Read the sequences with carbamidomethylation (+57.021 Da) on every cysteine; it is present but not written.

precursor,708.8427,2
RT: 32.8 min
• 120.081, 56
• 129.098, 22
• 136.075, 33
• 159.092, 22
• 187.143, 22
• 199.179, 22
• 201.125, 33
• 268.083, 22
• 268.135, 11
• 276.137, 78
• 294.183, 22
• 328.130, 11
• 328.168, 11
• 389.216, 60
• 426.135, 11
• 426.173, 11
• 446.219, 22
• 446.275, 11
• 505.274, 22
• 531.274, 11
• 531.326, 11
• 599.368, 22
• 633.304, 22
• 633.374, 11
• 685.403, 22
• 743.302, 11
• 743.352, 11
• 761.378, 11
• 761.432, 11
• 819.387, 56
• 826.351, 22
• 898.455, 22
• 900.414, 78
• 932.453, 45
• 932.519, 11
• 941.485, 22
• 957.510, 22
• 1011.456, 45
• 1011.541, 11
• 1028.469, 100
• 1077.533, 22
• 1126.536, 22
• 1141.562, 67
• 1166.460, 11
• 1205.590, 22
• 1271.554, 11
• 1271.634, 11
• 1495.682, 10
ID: GAFLQDFENTFK 90%
Modifications: none
Theoretical neutral mass: 1415.6721 Da
Bond coverage: 4 of 11
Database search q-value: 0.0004
Neutral mass: 1415.671 Da
Order not shown by the fragments: G1-F3, D6-T10, F11-K12
Fragment matches:
| m/z | ion |
|---|---|
| 120.081 | Imm-F |
| 276.137 | b(3) |
| 294.183 | y(2) |
| 389.216 | b(4) |
| 900.414 | y(7) |
| 1011.456 | y(8)-NH3 |
| 1028.469 | y(8) |
| 1141.562 | y(9) |

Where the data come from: Conditions of this sample: organism: Schwanniomyces etchellsii; strain: CECT 11406; material: yeast cells. Protease for the digest: trypsin. Spectra from TripleTOF 6600+.